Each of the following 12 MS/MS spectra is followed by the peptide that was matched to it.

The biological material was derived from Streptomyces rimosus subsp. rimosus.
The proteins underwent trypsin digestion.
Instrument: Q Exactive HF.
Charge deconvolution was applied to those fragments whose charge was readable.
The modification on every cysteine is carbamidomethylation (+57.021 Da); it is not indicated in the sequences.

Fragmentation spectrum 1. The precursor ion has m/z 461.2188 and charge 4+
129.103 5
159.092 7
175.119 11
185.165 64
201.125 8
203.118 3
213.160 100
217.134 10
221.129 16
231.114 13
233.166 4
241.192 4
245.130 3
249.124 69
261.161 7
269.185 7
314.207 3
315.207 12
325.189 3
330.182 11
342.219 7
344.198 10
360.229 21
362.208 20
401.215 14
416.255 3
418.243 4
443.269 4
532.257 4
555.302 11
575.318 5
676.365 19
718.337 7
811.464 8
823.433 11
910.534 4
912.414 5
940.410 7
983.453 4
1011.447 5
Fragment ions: y(1)+ = 175.12, y(3)+ = 401.22, y(4)+ = 532.26, y(5)+ = 718.34, b(8)+ = 940.41, b(9)+ = 1011.45, a(8)+ = 912.41, a(9)+ = 983.45, W immonium = 159.09
Leading candidate: FADQHGFHALWMPER, 0.90

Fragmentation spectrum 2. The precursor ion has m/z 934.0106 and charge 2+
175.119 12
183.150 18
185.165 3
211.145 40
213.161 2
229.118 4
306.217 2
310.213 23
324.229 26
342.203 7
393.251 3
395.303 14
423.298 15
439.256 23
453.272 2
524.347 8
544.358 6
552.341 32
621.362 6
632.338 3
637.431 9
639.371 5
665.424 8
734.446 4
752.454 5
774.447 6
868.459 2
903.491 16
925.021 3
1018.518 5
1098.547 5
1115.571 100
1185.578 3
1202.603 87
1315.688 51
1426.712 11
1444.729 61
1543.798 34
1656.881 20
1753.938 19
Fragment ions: y(1)+ = 175.12, y(4)+ = 544.36, y(6)+ = 774.45, y(7)+ = 903.49, y(8)+ = 1018.52, y(9)+ = 1115.57, y(10)+ = 1202.60, y(11)+ = 1315.69, y(12)+ = 1444.73, y(13)+ = 1543.80, y(14)+ = 1656.88, y(15)+ = 1753.94, b(2)+ = 211.15, b(3)+ = 324.23, b(4)+ = 423.30, b(5)+ = 552.34, b(6)+ = 665.42, b(7)+ = 752.45, y(9)-NH3+ = 1098.55, y(10)-NH3+ = 1185.58, y(12)-H2O+ = 1426.71, y(15)-H2O++ = 868.46, b(3)-H2O+ = 306.22, b(7)-H2O+ = 734.45, a(2)+ = 183.15, a(4)+ = 395.30, a(5)+ = 524.35, a(6)+ = 637.43, internal LV-CO = 185.17, internal LV = 213.16, internal VE = 229.12, internal PLV = 310.21, internal LVE = 342.20, internal PLVE = 439.26, internal PLVELS = 639.37
Leading candidate: LPLVELSPDETEQLKR, 0.99

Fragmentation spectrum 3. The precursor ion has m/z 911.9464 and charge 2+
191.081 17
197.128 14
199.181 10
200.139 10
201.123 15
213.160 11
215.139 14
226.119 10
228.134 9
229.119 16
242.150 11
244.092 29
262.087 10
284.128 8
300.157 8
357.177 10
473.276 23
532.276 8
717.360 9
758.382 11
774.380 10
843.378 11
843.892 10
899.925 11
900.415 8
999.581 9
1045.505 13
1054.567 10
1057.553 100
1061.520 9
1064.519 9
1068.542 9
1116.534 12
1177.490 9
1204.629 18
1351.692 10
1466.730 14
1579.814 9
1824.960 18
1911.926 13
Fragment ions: y(4)+ = 532.28, y(9)+ = 1057.55, y(10)+ = 1204.63, y(11)+ = 1351.69, y(12)+ = 1466.73, y(13)+ = 1579.81, b(2)+ = 244.09, b(3)+ = 357.18
Leading candidate: DQLDFFPLTVDVEER, 0.90

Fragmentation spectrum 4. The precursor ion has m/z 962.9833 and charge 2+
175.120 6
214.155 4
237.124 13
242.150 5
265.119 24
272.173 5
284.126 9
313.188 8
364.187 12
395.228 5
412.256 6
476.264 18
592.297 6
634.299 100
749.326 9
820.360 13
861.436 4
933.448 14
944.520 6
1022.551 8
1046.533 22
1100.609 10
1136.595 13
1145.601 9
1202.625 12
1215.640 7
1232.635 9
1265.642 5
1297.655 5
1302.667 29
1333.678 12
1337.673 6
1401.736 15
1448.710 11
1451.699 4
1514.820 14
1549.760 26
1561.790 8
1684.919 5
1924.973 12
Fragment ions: y(1)+ = 175.12, y(6)+ = 634.30, y(7)+ = 749.33, y(8)+ = 820.36, y(9)+ = 933.45, y(10)+ = 1046.53, y(11)+ = 1145.60, y(12)+ = 1232.64, y(13)+ = 1333.68, y(14)+ = 1448.71, y(15)+ = 1561.79, b(2)+ = 265.12, b(3)+ = 364.19, b(5)+ = 592.30, b(8)-H2O+ = 861.44, a(2)+ = 237.12, parent+ = 1924.97, internal ADP = 284.13
Leading candidate: TYVLDTSVLLADPGSMSR, 0.99

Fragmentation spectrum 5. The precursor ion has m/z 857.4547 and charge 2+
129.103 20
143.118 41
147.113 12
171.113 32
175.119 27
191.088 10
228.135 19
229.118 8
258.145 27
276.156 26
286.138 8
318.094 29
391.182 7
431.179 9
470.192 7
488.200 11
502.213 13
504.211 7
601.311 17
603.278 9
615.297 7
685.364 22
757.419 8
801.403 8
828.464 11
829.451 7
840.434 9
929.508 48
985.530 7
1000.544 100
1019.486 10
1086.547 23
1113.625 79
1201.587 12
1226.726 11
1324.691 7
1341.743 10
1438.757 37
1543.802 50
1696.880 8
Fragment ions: y(1)+ = 147.11, y(2)+ = 276.16, y(3)+ = 391.18, y(6)+ = 757.42, y(7)+ = 828.46, y(8)+ = 929.51, y(9)+ = 1000.54, y(10)+ = 1113.63, y(11)+ = 1226.73, y(12)+ = 1341.74, y(14)+ = 1543.80, b(2)+ = 171.11, b(3)+ = 258.15, b(5)+ = 488.20, b(14)+ = 1438.76, y(1)-H2O+ = 129.10, b(5)-H2O+ = 470.19, a(2)+ = 143.12, internal DL = 229.12, internal SDD = 318.09, internal SDDL = 431.18
Leading candidate: AVSDDLLATARPIDEK, 0.99

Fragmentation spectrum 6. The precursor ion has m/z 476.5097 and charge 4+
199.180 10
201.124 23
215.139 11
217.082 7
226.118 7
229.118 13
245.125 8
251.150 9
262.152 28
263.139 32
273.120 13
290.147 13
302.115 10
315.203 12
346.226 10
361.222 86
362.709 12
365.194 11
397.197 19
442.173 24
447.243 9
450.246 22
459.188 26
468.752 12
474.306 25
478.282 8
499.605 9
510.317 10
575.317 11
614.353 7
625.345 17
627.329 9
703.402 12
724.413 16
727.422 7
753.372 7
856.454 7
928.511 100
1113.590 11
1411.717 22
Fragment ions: y(2)+ = 262.15, y(3)+ = 361.22, y(4)+ = 474.31, b(4)+ = 365.19, b(5)+ = 478.28, b(9)++ = 450.25, b(11)+ = 1113.59, y(2)-NH3+ = 245.13, b(13)-H2O++ = 627.33, b(15)-H2O+ = 1411.72, b(18)-NH3++ = 856.45
Leading candidate: LGGHLVQGHVDGTGTIVSR, 0.90

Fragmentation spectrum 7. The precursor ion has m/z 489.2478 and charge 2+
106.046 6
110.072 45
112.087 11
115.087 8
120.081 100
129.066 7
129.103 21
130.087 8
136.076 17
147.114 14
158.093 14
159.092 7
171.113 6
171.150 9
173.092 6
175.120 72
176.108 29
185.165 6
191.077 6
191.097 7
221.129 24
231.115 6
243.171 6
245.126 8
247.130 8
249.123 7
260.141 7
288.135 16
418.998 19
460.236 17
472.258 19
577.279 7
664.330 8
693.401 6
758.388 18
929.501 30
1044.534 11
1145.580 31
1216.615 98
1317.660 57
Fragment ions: y(1)+ = 175.12, y(5)+ = 577.28, b(2)+ = 288.14, y(1)-NH3+ = 158.09, a(2)+ = 260.14, R-NH3 immonium = 112.09, W immonium = 159.09
Leading candidate: TWLPTM(ox)GR, 0.90

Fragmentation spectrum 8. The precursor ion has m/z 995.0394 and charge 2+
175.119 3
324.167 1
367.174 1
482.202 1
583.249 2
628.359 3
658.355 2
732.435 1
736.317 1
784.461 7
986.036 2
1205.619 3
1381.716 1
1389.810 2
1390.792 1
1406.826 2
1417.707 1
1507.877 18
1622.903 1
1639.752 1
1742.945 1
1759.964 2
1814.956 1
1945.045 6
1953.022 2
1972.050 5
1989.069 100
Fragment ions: y(1)+ = 175.12, y(5)+ = 628.36, y(6)+ = 784.46, y(12)+ = 1406.83, y(13)+ = 1507.88, y(14)+ = 1622.90, y(15)+ = 1759.96, b(3)+ = 367.17, b(4)+ = 482.20, b(5)+ = 583.25, b(11)+ = 1205.62, b(16)+ = 1814.96, y(12)-NH3+ = 1389.81, y(15)-NH3+ = 1742.95, parent-H2O++ = 986.04, parent+ = 1989.07
Leading candidate: TQHDTPVLVVDRPGWIR, 0.90

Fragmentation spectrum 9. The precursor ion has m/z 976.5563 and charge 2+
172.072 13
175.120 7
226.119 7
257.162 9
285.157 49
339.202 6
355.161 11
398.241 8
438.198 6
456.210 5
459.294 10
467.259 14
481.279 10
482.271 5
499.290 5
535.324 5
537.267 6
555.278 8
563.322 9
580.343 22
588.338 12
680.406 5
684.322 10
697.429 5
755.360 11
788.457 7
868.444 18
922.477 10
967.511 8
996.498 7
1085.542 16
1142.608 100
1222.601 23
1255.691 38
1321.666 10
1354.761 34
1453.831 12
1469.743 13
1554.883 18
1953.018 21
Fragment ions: y(4)+ = 459.29, y(5)+ = 588.34, y(7)+ = 788.46, y(10)+ = 1142.61, y(11)+ = 1255.69, y(12)+ = 1354.76, y(13)+ = 1453.83, y(14)+ = 1554.88, b(2)+ = 172.07, b(3)+ = 285.16, b(4)+ = 398.24, b(5)+ = 499.29, b(7)+ = 697.43, b(5)-H2O+ = 481.28, b(6)-H2O+ = 580.34, b(7)-NH3+ = 680.41, a(3)+ = 257.16, internal PQ = 226.12, internal LPQ = 339.20, internal PQE = 355.16, internal PQET = 456.21, internal PQETV = 555.28, internal PQETVE = 684.32
Leading candidate: NGLLTVVLPQETVEALQK, 0.99

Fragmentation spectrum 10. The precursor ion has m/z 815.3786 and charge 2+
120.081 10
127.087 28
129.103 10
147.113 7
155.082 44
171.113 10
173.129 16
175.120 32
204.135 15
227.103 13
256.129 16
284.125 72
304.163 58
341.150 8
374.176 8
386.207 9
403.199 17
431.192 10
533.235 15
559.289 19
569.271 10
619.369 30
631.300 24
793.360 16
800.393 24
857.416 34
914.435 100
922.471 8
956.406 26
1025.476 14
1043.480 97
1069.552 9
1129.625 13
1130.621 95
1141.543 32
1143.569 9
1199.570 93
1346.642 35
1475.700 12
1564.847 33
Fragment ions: y(1)+ = 175.12, y(2)+ = 304.16, y(4)+ = 533.24, y(7)+ = 800.39, y(8)+ = 857.42, y(9)+ = 914.44, y(10)+ = 1043.48, y(12)+ = 1199.57, y(13)+ = 1346.64, b(2)+ = 155.08, b(3)+ = 284.13, b(4)+ = 431.19, y(10)-H2O+ = 1025.48, b(6)-H2O+ = 569.27, a(2)+ = 127.09, a(3)+ = 256.13, a(4)+ = 403.20, internal AV = 171.11, internal PE = 227.10, internal EGGP = 341.15, internal PEF = 374.18, F immonium = 120.08
Leading candidate: GPEFGVEGGPAVNDER, 0.99

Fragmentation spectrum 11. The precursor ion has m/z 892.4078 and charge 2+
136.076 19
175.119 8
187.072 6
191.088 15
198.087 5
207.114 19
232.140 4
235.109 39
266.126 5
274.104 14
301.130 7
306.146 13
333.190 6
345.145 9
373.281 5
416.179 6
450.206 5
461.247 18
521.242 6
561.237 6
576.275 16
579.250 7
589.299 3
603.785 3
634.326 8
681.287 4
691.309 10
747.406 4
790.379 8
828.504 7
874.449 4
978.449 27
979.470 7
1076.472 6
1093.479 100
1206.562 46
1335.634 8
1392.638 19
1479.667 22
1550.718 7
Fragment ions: y(1)+ = 175.12, y(2)+ = 232.14, y(3)+ = 333.19, y(4)+ = 461.25, y(5)+ = 576.28, y(6)+ = 691.31, y(7)+ = 790.38, y(9)+ = 978.45, b(2)+ = 235.11, b(3)+ = 306.15, b(5)+ = 450.21, b(6)+ = 579.25, b(6)-H2O+ = 561.24, b(11)-NH3+ = 1076.47, a(2)+ = 207.11, internal SGE = 274.10, Y immonium = 136.08
Leading candidate: YAASGEINSTVDDQTGR, 0.99

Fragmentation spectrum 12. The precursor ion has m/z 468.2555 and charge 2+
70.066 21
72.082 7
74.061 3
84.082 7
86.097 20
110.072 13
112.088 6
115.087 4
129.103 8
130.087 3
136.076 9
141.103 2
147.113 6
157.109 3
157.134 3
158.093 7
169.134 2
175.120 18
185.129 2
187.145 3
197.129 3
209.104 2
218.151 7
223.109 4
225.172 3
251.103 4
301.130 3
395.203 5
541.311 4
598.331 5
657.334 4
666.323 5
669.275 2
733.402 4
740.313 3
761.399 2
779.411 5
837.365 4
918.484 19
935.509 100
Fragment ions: y(1)+ = 175.12, y(3)+ = 395.20, y(6)+ = 666.32, y(7)+ = 779.41, b(5)+ = 541.31, b(6)+ = 598.33, b(7)+ = 761.40, y(1)-H2O+ = 157.11, y(1)-NH3+ = 158.09, a(7)+ = 733.40, parent+ = 935.51, L/I immonium = 86.10, R-NH3 immonium = 112.09, Y immonium = 136.08
Leading candidate: RLAAEGYR, 0.99